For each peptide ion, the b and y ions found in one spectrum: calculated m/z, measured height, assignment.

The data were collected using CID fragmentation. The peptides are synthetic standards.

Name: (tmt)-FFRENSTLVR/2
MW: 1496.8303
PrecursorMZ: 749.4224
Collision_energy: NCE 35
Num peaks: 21
274.187 3 y2
377.239 12 b1
387.271 4 y3
488.319 6 y4
524.307 10 b2
556.290 15 b7 2+
561.307 9 y9 2+
575.351 9 y5
612.832 45 b8 2+
662.367 87 b9 2+
680.408 19 b3
689.394 37 y6
809.451 25 b4
818.437 24 y7
923.494 10 b5
974.538 3 y8
1010.526 3 b6
1111.573 4 b7
1121.606 3 y9
1224.657 18 b8
1323.726 100 b9

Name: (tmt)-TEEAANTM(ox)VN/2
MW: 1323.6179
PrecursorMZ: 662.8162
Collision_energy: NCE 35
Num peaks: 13
232.129 32 y2
379.165 20 y3
460.260 12 b2
480.212 36 y4
589.303 68 b3
594.255 32 y5
731.377 48 b5
736.329 12 y7
845.420 48 b6
865.372 4 y8
946.468 44 b7
1093.503 100 b8
1192.572 12 b9

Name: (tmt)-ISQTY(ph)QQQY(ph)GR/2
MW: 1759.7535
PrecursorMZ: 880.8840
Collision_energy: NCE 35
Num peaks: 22
343.254 83 b1
430.286 33 b2
475.170 34 y3
551.691 2 y7 2+
558.345 38 b3
602.215 2 y8 2+
603.229 8 y4
659.393 39 b4
666.245 2 y9 2+
709.760 6 y10 2+
731.287 4 y5
859.346 26 y6
902.422 24 b5
1030.481 46 b6
1102.375 26 y7
1158.539 32 b7
1203.423 46 y8
1286.598 35 b8
1331.482 3 y9
1418.514 100 y10
1529.628 13 b9
1586.649 14 b10

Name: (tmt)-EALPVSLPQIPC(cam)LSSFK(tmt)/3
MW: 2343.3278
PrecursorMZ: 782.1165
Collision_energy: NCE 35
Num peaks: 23
376.276 25 y1
430.250 1 b2
523.344 19 y2
534.292 53 y7 2+
543.334 14 b3
590.833 11 y8 2+
610.376 14 y3
640.387 44 b4
697.408 17 y4
703.389 3 y10 2+
739.455 13 b5
759.931 8 y11 2+
803.447 3 y12 2+
810.492 5 y5
826.487 7 b6
901.508 2 y14 2+
939.571 93 b7
970.523 3 y6
1067.576 100 y7
1164.683 8 b9
1180.660 3 y8
1277.767 41 b10
1405.771 8 y10

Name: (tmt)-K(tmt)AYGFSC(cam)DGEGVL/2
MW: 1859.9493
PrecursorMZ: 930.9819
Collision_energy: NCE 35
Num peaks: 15
556.829 2 b6 2+
587.428 5 b1
636.844 2 b7 2+
658.465 5 b2
694.358 100 b8 2+
722.868 10 b9 2+
787.390 45 b10 2+
815.900 83 b11 2+
821.529 6 b3
865.435 88 b12 2+
878.550 2 b4
1025.618 5 b5
1112.651 3 b6
1272.681 1 b7
1387.708 3 b8

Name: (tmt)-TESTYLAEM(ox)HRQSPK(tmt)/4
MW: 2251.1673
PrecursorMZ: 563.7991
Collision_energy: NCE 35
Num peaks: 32
237.168 6 y2 2+
327.865 6 y6 3+
331.218 3 b1
376.276 17 y1
376.876 20 y7 3+
419.891 11 y8 3+
422.764 31 y5 2+
443.570 43 y9 3+
460.260 14 b2
473.328 43 y2
481.264 34 y10 3+
491.293 37 y6 2+
522.259 26 b11 3+
535.619 29 y11 3+
547.292 20 b3
593.956 57 b13 3+
598.312 11 y13 3+
626.307 6 b14 3+
629.332 71 y8 2+
641.326 3 y14 3+
648.340 51 b4
664.851 100 y9 2+
688.419 9 y4
704.834 14 b10 2+
721.393 86 y10 2+
782.885 6 b11 2+
802.924 23 y11 2+
811.404 77 b5
890.430 3 b13 2+
924.488 20 b6
995.525 6 b7
1124.567 3 b8

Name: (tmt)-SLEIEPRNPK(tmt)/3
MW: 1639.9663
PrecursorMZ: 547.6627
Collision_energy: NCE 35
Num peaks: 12
376.276 2 y1
420.766 100 y5 2+
430.286 1 b2
473.328 7 y2
527.808 3 b7 2+
559.329 7 b3
584.830 3 b8 2+
587.371 3 y3
662.893 1 y9 2+
672.413 4 b4
743.473 11 y4
801.456 31 b5

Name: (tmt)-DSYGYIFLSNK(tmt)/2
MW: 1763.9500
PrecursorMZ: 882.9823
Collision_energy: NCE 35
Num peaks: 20
345.197 24 b1
376.276 18 y1
432.229 17 b2
490.319 16 y2
577.351 64 y3
595.292 20 b3
652.314 37 b4
690.435 43 y4
815.377 90 b5
837.503 100 y5
928.461 72 b6
950.587 49 y6
1075.530 62 b7
1113.651 21 y7
1170.672 50 y8
1188.614 43 b8
1275.646 14 b9
1333.735 18 y9
1389.689 12 b10
1420.767 33 y10

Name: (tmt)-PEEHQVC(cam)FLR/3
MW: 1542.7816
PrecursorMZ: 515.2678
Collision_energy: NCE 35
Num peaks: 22
175.119 5 y1
288.203 5 y2
298.155 4 y4 2+
347.689 20 y5 2+
361.687 40 b4 2+
411.718 22 y6 2+
425.716 100 b5 2+
435.271 14 y3
456.266 55 b2
475.251 34 b6 2+
480.248 19 y7 2+
544.769 25 y8 2+
555.266 12 b7 2+
585.308 48 b3
595.302 70 y4
628.800 11 b8 2+
685.342 12 b9 2+
694.370 93 y5
722.367 59 b4
822.429 38 y6
850.426 2 b5
949.494 1 b6

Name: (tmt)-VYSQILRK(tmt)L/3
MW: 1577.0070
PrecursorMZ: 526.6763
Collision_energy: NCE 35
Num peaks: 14
329.239 5 b1
379.776 2 y4 2+
436.318 1 y5 2+
489.360 100 y2
492.302 5 b2
500.347 1 y6 2+
543.863 3 y7 2+
545.335 4 b7 2+
579.334 4 b3
625.395 15 y8 2+
645.461 3 y3
707.393 18 b4
820.477 9 b5
933.561 2 b6

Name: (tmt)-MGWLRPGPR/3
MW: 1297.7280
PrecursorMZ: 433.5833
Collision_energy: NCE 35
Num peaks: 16
175.119 9 y1
213.627 11 y4 2+
272.172 5 y2
291.677 2 y5 2+
329.193 8 y3
348.219 3 y6 2+
361.211 6 b1
418.232 21 b2
426.246 100 y4
437.252 5 b5 2+
469.770 15 y8 2+
485.778 3 b6 2+
514.289 43 b7 2+
562.815 34 b8 2+
604.311 52 b3
717.396 17 b4

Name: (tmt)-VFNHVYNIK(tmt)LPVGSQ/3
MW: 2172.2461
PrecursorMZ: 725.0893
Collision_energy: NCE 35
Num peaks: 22
329.239 1 b1
364.208 19 b4 2+
413.742 11 b5 2+
487.251 22 y5
495.274 7 b6 2+
552.295 16 b7 2+
590.350 11 b3
600.335 12 y6
608.837 12 b8 2+
674.395 3 y10 2+
727.409 3 b4
787.466 50 b9 2+
826.477 5 b5
844.008 100 b10 2+
942.069 3 b12 2+
957.593 11 y7
970.580 3 b13 2+
989.541 1 b6
1014.096 4 b14 2+
1070.677 2 y8
1184.720 4 y9
1347.783 6 y10